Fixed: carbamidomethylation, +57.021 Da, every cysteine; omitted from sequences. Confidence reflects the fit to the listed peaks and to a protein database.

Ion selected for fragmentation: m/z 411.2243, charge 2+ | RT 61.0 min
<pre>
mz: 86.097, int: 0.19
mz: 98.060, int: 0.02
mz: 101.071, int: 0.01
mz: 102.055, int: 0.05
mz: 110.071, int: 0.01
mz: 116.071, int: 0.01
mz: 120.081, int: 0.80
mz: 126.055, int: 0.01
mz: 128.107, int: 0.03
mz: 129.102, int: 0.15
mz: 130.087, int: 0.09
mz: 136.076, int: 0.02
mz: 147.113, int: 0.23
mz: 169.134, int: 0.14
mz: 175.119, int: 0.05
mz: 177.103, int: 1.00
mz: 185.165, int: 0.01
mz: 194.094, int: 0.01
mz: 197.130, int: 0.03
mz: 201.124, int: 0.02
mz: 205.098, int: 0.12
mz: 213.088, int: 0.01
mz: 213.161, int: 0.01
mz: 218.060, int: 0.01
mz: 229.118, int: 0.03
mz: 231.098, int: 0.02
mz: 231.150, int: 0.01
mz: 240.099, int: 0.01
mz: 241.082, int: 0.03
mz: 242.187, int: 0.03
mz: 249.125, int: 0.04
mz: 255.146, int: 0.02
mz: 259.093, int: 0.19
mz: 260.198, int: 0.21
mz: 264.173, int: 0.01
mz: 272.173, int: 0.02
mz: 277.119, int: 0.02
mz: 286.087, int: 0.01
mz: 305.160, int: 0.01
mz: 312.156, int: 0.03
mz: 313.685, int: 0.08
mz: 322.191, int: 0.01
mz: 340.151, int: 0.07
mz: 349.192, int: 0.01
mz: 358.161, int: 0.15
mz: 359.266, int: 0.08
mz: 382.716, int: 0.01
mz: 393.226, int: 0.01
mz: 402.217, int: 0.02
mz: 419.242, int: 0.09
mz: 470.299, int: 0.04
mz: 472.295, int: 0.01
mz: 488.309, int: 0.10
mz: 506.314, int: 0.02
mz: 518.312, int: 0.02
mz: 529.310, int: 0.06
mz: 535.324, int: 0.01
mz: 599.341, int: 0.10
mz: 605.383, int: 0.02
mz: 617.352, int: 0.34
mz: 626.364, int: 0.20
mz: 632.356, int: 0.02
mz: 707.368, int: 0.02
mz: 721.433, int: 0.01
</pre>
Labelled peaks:
y1 +K	147.11
y2 +L	260.20
y3 +V	359.27
y4 +E	488.31
y5 +E	617.35
y6^2+ +F	382.72
b2 +GF	205.10
y1-H2O	129.10
y1-NH3	130.09
y2-H2O	242.19
y4-H2O	470.30
y5-H2O	599.34
a2	177.10
prec-H2O^2+	402.22
int VL-CO	185.17
int EV-CO	201.12
int VL	213.16
int EV	229.12
int EE-CO	231.10
int EE-H2O	241.08
int FE-CO	249.13
int EE	259.09
int FE	277.12
int EEV-H2O	340.15
int EEV	358.16
immonium L/I	86.10
immonium E	102.06
immonium F	120.08
Candidates, best first:
1) GFEEVLK (confident)
Modifications: none; Formula: C38H60N8O12; Calculated mass: 820.4331 Da; Precursor error: +1.2 ppm; Share of listed intensity explained: 79%; Backbone bonds with an ion: 6 of 6; Neutral mass: 820.434 Da; Residues the ladder does not order: none

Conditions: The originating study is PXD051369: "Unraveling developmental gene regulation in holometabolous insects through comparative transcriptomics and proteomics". This sample is of Bombyx mori origin. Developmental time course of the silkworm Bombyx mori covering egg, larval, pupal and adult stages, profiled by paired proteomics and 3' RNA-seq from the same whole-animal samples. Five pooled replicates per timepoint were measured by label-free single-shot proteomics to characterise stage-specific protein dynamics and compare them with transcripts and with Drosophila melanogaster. Recorded for this sample: material: whole animal; time: pupa, day 3 post-pupation; stage: pupa. Proteolysis was carried out with trypsin. Instrument = Orbitrap Exploris 480; fragmentation = HCD.